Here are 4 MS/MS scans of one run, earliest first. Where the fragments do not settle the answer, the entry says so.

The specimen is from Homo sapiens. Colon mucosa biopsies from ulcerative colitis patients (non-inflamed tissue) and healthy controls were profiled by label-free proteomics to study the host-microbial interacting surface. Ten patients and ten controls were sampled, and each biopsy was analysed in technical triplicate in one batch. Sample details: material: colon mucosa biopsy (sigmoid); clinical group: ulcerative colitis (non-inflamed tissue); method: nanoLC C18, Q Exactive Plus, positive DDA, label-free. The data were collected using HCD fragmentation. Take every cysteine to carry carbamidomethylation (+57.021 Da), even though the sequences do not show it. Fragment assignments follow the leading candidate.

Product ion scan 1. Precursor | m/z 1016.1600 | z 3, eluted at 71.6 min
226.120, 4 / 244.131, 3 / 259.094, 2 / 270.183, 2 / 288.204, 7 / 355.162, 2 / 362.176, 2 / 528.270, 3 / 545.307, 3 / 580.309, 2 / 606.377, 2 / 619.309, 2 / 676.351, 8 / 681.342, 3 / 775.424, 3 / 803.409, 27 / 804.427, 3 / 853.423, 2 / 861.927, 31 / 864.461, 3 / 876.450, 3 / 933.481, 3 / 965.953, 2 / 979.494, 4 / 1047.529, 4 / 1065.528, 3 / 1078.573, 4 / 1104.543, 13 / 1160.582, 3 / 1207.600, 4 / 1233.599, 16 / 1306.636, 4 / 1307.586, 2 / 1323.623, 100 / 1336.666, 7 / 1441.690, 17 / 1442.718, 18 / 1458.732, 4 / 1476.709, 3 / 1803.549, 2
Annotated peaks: 861.927 = y16 2+; 1233.599 = y12; 1104.543 = y11; 676.351 = y6; 288.204 = y2; 1047.529 = y10; 933.481 = y9; 545.307 = y5; 528.270 = y5-NH3; 681.342 = y13 2+; 775.424 = y7; 1476.709 = y14; 876.450 = y8; 1307.586 = b11-NH3; 853.423 = y16-NH3 2+
First choice: [Carbamyl]-ATYEDFVEGLRVFDKEGNGTVMGAELR
Est. probability: 90%
Other possibilities: none in contention

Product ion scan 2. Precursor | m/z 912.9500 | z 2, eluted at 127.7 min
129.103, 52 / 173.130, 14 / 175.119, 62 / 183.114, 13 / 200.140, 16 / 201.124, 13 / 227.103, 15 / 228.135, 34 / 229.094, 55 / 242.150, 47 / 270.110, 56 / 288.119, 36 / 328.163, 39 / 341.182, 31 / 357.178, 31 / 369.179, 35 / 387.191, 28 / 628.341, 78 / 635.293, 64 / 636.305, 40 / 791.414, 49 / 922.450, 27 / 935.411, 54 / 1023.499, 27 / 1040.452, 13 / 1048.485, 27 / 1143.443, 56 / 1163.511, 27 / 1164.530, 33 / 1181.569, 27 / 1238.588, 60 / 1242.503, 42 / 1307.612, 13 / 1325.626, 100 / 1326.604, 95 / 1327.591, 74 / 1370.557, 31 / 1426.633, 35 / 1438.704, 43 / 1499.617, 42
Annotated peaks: 1325.626 = y13; 628.341 = y6; 175.119 = y1; 1238.588 = y12; 270.110 = b3-H2O; 791.414 = y7; 242.150 = internal-GIA; 1438.704 = y14; 288.119 = b3; 369.179 = b4-H2O; 1164.530 = y11-NH3; 357.178 = internal-GIAD; 387.191 = b4; 922.450 = y8; 1181.569 = y11; 1023.499 = y9; 173.130 = internal-TV-CO; 201.124 = internal-TV; 1307.612 = y13-H2O; 183.114 = internal-TV-H2O
First choice: AN[Deamidated]TVLSGGTTMYPGIADR
Est. probability: 99%
Other possibilities: none in contention

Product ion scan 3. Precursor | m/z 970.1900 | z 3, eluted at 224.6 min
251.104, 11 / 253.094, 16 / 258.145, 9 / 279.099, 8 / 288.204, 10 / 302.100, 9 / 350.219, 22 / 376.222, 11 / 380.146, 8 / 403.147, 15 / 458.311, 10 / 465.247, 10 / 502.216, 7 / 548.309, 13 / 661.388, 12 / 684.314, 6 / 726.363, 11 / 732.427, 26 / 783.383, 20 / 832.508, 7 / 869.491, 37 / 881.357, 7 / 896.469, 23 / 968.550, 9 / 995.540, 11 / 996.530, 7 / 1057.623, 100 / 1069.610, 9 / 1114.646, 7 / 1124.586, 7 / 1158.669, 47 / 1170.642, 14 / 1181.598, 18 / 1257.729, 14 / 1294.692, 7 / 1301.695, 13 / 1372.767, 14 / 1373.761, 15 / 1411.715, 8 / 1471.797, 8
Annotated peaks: 869.491 = y8; 732.427 = y7; 350.219 = internal-VIH; 1170.642 = y11; 1301.695 = y12; 548.309 = y5; 661.388 = y6; 376.222 = y3; 465.247 = internal-VIHD; 1069.610 = y10; 968.550 = y9; 258.145 = y2-NH3; 1471.797 = y14; 1124.586 = b21 2+
First choice: LAKVIHDN[Deamidated]FGIVEGLMTTVHAITATQK
Est. probability: 80%
Other possibilities: LAKVIHDNFGIVEGLMTTVHAITATQK at M+1 (10%)

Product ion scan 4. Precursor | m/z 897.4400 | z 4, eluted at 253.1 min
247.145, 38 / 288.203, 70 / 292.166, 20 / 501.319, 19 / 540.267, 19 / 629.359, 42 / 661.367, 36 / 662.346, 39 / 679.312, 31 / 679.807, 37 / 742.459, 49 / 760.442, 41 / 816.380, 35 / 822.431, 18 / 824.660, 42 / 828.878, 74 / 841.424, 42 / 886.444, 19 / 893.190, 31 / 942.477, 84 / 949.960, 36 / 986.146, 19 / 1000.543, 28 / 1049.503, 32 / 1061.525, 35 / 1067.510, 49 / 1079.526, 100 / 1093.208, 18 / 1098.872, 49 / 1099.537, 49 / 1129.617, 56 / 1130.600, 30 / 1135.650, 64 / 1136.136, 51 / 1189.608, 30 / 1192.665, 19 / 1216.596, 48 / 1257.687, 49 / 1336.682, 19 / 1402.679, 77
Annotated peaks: 1079.526 = y8; 942.477 = y7; 1402.679 = y10; 288.203 = y2; 1067.510 = y16 2+; 1216.596 = y9; 841.424 = y6; 1061.525 = y8-H2O; 893.190 = precursor-NH3 4+; 292.166 = b2; 540.267 = y8 2+; 986.146 = y23 3+; 822.431 = y12 2+
First choice: KYPIEHGIITN[Deamidated]WDDMEKIWHHTFYNELR
Est. probability: 70%
Other possibilities: KYPIEHGIITNWDDMEKIWHHTFYNELR at M+1 (15%)